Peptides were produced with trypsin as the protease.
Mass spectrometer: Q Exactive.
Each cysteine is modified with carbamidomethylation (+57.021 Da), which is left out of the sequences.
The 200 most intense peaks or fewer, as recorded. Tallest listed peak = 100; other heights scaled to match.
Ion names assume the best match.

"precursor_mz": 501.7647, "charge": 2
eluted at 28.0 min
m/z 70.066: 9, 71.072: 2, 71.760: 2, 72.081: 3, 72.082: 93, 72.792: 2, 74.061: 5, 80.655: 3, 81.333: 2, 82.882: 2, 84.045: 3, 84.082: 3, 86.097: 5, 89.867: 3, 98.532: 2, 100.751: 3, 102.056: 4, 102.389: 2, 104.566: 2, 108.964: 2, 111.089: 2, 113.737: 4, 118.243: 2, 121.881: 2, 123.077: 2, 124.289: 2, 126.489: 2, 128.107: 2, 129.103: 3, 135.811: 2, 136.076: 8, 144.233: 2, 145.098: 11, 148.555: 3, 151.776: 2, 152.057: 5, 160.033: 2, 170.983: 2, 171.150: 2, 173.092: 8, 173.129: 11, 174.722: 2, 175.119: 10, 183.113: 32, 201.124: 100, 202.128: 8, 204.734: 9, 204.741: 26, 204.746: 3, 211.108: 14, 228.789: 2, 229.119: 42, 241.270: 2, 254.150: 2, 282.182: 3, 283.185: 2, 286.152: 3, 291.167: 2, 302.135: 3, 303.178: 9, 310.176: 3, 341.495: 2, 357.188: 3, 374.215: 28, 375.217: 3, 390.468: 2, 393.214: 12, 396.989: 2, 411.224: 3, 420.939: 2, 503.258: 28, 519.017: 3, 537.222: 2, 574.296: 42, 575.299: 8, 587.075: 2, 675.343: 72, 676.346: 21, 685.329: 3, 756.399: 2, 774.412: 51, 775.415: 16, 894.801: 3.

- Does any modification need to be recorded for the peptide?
  No modification to report.

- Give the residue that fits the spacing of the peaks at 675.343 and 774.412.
  Spacing 99.069 -> valine (V), residue mass 99.068.

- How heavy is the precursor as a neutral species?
  1001.515 Da, i.e. (m/z − 1.00728) × 2.

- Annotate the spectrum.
  y_1 at 175.12, y_3 at 303.18, y_4 at 374.22, y_6 at 574.30, y_7 at 675.34, y_8 at 774.41, b_2 at 229.12, y_3-17 at 286.15, y_4-17 at 357.19, y_8-18 at 756.40, b_2-18 at 211.11, b_3-18 at 310.18, b_4-18 at 411.22, a_1 at 102.06, a_2 at 201.12, int TA-28 at 145.10, int TA at 173.09, int TAE at 302.14, imm V at 72.08, imm T at 74.06, imm E-18 at 84.05, a_2 13C at 202.13, y_4 13C at 375.22, y_6 13C at 575.30, y_7 13C at 676.35, y_8 13C at 775.42

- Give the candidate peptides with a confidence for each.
  EVVTAEAGAR
Posterior probability: 0.99